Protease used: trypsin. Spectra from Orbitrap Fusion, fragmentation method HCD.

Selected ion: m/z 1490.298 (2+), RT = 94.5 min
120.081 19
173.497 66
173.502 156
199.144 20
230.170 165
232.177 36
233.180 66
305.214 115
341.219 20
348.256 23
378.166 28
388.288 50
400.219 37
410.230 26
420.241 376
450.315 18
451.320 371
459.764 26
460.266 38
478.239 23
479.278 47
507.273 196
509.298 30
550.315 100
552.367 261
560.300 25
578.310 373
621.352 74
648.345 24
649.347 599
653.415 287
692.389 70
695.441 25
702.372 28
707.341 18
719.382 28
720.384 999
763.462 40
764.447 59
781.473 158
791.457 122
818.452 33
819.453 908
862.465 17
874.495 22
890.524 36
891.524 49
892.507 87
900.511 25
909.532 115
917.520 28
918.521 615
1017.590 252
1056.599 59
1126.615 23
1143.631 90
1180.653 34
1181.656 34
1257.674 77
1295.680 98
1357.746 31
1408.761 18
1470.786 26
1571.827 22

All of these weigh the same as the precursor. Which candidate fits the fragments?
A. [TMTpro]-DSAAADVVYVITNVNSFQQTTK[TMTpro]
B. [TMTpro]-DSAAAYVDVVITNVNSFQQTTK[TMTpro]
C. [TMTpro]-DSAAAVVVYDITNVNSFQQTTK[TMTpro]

C. Matched b and y ion counts: 18 for A, 18 for B and 21 for C.

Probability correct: 99%
Peak assignments: 120.081 is immonium F, 199.144 is VV internal, 305.214 is intact tag, 341.219 is AAVV internal, 378.166 is VYD internal, 420.241 is b1, 451.320 is y1, 479.278 is a2, 507.273 is b2, 550.315 is a3, 552.367 is y2, 560.300 is b3-H2O, 578.310 is b3, 621.352 is a4, 649.347 is b4, 653.415 is y3, 692.389 is a5, 702.372 is b5-H2O, 720.384 is b5, 763.462 is y4-H2O, 764.447 is y4-NH3, 781.473 is y4, 791.457 is a6, 819.453 is b6, 890.524 is a7, 891.524 is y5-H2O, 892.507 is y5-NH3, 900.511 is b7-H2O, 909.532 is y5, 918.521 is b7, 1017.590 is b8, 1056.599 is y6, 1126.615 is y7-NH3, 1143.631 is y7, 1180.653 is b9, 1181.656 is b9 isotope, 1257.674 is y8, 1295.680 is b10, 1408.761 is b11, 1470.786 is y10, 1571.827 is y11